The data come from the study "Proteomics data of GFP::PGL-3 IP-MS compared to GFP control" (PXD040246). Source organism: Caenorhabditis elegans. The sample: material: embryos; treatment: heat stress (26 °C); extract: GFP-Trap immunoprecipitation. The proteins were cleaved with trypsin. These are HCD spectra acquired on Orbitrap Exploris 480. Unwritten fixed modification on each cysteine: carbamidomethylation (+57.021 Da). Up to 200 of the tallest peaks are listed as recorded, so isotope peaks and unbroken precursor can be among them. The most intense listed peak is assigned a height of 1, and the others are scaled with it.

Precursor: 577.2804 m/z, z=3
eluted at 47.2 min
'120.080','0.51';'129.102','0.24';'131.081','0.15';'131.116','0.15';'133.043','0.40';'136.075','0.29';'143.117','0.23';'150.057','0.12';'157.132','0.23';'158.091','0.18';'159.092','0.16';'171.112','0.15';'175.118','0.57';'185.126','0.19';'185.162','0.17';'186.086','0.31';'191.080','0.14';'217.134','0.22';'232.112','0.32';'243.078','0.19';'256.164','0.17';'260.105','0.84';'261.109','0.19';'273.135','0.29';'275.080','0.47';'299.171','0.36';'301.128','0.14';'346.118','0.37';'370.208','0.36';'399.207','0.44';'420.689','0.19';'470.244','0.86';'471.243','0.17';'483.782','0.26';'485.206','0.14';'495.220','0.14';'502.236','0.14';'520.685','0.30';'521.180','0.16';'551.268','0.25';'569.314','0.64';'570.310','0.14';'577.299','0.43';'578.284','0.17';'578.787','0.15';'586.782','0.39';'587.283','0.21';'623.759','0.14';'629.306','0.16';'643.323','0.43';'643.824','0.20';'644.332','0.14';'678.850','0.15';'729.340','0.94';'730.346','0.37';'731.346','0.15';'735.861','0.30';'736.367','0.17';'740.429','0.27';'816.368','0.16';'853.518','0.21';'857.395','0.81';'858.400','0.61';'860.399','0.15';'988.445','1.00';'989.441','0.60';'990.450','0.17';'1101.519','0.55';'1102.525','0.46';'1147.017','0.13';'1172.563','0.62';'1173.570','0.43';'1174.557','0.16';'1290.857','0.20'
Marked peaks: 175.118 is y1 +R, 399.207 is y3 +SH, 470.244 is y4 +A, 569.314 is y5 +V, 729.340 is y6 +C, 857.395 is y7 +Q, 988.445 is y8 +M, 1101.519 is y9 +L, 551.268 is y9(2+), 1172.563 is y10 +A, 586.782 is y10(2+), 643.323 is y11(2+) +L, 678.850 is y12(2+) +A, 735.861 is y13(2+) +N, 260.105 is b2 +VC, 629.306 is b6, 158.091 is y1-17, 420.689 is y7-17(2+), 232.112 is a2, 143.117 is internal-VA-28, 157.132 is internal-AL-28, 171.112 is internal-VA, 185.126 is internal-AL, 186.086 is internal-NA, 256.164 is internal-ALA, 275.080 is internal-CN, 299.171 is internal-NAL, 346.118 is internal-CNA, 370.208 is internal-NALA, 133.043 is imm(C(cam)), 261.109 is b2 13C, 471.243 is y4 13C, 587.283 is y10(2+) 13C, 643.824 is y11(2+) 13C, 730.346 is y6 13C, 731.346 is y6 13C2, 736.367 is y13(2+) 13C, 858.400 is y7 13C, 989.441 is y8 13C, 990.450 is y8 13C2, 1102.525 is y9 13C, 1173.570 is y10 13C
Best candidate: VCNALALMQCVASHR
ID confidence: 0.99
Mods: only the fixed ones
Chemical formula: C70H120N24O21S3
Matched intensity: 72%
Bonds covered: 12 of 14
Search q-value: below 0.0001
Protein: CCR4-NOT transcription complex subunit 9 (ntl-9, Q18224)
Observed mass: 1728.819 Da